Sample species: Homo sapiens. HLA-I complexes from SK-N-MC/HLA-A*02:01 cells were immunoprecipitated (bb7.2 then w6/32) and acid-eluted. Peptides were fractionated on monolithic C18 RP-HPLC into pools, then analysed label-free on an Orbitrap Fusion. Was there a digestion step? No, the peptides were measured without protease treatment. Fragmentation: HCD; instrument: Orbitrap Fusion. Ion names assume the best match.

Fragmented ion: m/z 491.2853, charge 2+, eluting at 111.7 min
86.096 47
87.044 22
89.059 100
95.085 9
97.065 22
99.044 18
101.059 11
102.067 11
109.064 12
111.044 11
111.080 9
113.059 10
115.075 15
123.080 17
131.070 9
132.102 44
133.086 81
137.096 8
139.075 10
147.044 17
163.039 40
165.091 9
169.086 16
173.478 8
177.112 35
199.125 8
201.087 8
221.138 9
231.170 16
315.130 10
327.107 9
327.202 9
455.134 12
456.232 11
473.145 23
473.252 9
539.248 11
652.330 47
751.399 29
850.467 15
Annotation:
132.102 → y1
231.170 → y2
539.248 → b5
652.330 → b6
751.399 → b7
850.467 → b8
315.130 → internal AEN
327.202 → internal NLV
86.096 → immonium L/I
Matches:
1. (-17.03)-QLAENLVVI [99%]
Elemental formula: C45H76N10O14 | Mass error: +1.8 ppm | Bonds covered: 4 of 8 | From protein: Actin-related protein 10 (ACTR10, Q9NZ32) | Neutral mass: 980.556 Da